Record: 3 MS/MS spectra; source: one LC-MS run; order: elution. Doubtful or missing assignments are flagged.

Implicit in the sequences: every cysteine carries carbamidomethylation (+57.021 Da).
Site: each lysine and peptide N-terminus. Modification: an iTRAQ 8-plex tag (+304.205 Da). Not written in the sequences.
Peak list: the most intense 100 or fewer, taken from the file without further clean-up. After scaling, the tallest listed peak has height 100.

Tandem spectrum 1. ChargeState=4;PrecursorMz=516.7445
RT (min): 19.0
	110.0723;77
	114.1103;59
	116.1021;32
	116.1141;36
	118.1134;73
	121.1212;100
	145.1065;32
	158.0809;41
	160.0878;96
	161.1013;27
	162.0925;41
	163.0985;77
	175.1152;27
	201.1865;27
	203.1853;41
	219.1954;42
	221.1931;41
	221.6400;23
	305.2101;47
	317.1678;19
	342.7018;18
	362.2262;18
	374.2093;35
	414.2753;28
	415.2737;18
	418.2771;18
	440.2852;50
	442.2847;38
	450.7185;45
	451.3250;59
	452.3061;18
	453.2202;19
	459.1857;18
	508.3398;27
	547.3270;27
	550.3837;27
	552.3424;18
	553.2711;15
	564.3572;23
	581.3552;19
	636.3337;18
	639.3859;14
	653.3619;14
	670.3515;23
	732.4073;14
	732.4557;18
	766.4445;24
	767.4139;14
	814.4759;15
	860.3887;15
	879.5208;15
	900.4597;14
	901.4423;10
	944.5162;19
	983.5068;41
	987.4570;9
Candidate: no reliable match

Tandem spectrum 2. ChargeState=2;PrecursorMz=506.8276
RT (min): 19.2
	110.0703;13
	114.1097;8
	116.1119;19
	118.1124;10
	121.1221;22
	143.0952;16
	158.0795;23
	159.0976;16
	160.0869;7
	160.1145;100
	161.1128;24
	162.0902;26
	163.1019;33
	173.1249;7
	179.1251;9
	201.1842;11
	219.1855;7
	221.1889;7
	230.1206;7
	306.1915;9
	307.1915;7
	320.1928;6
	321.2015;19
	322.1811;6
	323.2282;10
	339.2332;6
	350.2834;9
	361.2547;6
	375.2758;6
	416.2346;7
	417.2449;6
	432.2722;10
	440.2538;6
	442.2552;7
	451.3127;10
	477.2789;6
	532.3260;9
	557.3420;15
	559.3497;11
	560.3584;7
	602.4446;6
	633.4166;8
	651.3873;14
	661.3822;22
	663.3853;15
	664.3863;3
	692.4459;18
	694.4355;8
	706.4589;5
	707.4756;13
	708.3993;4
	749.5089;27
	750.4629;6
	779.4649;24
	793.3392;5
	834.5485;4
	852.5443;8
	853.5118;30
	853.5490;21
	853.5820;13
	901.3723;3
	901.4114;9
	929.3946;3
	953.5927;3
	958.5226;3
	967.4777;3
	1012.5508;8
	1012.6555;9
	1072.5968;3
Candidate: unassigned

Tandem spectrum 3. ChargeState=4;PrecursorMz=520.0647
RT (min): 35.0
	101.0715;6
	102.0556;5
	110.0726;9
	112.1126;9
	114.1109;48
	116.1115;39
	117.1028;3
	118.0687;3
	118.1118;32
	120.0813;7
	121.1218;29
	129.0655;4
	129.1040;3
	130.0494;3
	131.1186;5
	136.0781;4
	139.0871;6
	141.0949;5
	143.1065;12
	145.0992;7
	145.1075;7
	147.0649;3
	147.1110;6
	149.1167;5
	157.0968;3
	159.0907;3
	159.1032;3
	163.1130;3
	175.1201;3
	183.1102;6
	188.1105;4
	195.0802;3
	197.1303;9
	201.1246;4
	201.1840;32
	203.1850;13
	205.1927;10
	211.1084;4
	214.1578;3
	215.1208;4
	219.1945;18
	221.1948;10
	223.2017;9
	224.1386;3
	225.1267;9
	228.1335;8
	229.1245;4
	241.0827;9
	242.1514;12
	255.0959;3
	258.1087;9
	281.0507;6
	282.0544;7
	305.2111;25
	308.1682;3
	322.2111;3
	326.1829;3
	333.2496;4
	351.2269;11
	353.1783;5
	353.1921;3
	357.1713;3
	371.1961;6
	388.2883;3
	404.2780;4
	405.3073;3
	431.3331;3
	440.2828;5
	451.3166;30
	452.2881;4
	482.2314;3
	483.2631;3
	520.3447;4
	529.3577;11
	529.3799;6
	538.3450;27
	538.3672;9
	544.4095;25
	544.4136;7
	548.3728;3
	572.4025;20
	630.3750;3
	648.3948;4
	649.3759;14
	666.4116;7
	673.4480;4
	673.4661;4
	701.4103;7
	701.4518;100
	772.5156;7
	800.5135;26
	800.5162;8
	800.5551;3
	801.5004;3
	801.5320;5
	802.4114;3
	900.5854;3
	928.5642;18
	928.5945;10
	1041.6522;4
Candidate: unknown

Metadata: The sample was obtained from Felis catus. Sample details: time: 7 days post-infection. Proteolysis: trypsin. The measurements were made on TripleTOF 5600.